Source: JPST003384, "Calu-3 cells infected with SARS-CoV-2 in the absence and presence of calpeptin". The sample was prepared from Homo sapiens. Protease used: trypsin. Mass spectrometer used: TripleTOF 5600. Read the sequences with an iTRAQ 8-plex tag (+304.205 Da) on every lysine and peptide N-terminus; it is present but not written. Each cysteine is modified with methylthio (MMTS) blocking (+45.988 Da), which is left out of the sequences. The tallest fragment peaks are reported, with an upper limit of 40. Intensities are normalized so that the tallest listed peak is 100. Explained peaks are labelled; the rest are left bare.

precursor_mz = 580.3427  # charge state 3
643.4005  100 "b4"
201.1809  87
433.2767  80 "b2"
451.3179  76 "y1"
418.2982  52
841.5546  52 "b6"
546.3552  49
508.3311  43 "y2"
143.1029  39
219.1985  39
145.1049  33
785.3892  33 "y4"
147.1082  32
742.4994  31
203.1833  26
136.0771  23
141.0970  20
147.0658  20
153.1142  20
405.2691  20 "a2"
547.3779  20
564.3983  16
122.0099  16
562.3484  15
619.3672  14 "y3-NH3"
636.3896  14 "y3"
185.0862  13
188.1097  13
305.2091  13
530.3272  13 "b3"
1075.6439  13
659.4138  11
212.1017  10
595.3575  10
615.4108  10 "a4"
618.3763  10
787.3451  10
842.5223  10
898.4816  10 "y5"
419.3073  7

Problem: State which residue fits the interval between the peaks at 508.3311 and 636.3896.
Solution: The gap amounts to 128.0585; the matching residue is glutamine (Q) at residue mass 128.0586.

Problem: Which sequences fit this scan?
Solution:
1. GAPLVVICQGK	0.99

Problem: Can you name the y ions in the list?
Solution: y1, y2, y3, y4 and y5.